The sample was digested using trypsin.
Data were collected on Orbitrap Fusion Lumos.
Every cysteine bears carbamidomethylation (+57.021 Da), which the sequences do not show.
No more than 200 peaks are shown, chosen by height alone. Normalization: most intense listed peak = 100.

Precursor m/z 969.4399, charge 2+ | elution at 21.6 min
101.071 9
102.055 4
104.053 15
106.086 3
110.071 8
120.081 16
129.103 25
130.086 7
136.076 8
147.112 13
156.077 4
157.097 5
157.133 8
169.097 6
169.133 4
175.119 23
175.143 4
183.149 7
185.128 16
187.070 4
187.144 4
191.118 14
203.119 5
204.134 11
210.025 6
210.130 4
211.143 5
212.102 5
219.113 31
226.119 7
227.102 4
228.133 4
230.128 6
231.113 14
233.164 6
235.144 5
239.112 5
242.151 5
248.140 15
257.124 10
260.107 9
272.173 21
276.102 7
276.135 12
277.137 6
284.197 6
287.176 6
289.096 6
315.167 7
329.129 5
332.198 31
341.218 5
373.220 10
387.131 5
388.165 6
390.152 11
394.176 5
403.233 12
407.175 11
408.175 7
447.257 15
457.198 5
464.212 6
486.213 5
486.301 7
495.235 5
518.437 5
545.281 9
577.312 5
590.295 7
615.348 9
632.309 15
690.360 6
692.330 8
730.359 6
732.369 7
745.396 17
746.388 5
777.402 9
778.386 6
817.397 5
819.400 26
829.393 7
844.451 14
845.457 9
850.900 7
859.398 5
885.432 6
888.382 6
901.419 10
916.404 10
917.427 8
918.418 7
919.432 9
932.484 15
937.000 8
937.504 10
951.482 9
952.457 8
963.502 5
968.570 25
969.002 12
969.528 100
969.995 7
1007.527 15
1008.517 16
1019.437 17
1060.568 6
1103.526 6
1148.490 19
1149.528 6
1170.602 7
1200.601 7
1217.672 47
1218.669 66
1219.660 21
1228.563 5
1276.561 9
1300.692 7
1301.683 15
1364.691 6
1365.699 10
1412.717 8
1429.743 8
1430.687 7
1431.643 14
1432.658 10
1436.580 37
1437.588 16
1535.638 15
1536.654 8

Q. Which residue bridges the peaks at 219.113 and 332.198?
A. The distance between the peaks is 113.085, which fits the residue mass of leucine or isoleucine (L/I), 113.084.

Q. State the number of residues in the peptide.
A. It has 16 residues.

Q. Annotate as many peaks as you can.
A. 175.119 (y1), 272.173 (y2), 373.220 (y3), 486.301 (y4), 615.348 (y5), 730.359 (y6), 1019.437 (y8), 1148.490 (y9), 1276.561 (y10), 1436.580 (y11), 1535.638 (y12), 219.113 (b2), 332.198 (b3), 403.233 (b4), 919.432 (b8), 901.419 (b8-H2O), 191.118 (a2), 284.197 (int LAV), 388.165 (int VCQ), 101.071 (imm. Q), 102.055 (imm. E), 120.081 (imm. F), 1437.588 (y11 13C), 1536.654 (y12 13C)

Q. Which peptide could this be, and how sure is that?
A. AFLAVCQECEDELTPR
Confidence: 99%